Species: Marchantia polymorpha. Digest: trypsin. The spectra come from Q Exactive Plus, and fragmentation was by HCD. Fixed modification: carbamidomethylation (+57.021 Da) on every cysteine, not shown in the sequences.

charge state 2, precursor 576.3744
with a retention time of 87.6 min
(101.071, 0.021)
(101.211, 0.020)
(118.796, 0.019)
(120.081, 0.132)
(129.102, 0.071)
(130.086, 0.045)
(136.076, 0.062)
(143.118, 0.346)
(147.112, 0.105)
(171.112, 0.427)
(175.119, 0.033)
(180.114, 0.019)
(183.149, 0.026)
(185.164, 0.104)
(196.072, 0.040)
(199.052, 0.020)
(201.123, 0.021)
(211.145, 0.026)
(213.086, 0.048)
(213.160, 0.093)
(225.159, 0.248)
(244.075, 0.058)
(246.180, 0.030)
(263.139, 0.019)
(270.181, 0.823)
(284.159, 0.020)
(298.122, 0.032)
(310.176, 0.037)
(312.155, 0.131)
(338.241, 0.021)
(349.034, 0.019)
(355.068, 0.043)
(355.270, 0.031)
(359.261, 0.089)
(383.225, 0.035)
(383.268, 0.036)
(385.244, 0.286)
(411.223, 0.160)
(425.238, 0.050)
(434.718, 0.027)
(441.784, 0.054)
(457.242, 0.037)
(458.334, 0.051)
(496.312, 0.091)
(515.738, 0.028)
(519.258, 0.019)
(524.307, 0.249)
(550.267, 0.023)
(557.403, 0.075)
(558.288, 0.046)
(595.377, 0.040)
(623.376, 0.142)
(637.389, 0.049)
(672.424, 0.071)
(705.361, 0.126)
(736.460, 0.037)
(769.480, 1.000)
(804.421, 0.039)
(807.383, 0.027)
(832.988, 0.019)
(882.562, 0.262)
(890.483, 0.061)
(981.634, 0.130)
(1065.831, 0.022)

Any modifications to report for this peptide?
Modifications to report: none.

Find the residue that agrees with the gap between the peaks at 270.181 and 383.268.
Subtraction gives 113.087, which matches the residue mass of leucine or isoleucine (L/I) (113.084).

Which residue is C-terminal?
Lysine, written K.

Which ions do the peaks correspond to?
y1 (147.112), y2 (246.180), y3 (359.261), y4 (458.334), y5 (557.403), y6 (672.424), y7 (769.480), y7^2 (385.244), y8 (882.562), y8^2 (441.784), y9 (981.634), b2 (171.112), b3 (270.181), b4 (383.268), y1-H2O (129.102), y1-NH3 (130.086), a2 (143.118), a4 (355.270), internal-LP-CO (183.149), internal-LV-CO (185.164), internal-LP (211.145), internal-PD (213.086), internal-LV (213.160), internal-PDV (312.155), internal-PDVV (411.223), internal-VLPD (425.238), internal-PDVVL (524.307), internal-PDVVLV (623.376)

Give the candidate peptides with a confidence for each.
GLVLPDVVLVK 99%

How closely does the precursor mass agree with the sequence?
The expected m/z is 576.3735, making the error +1.5 ppm.

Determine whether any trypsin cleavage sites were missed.
No missed cleavages.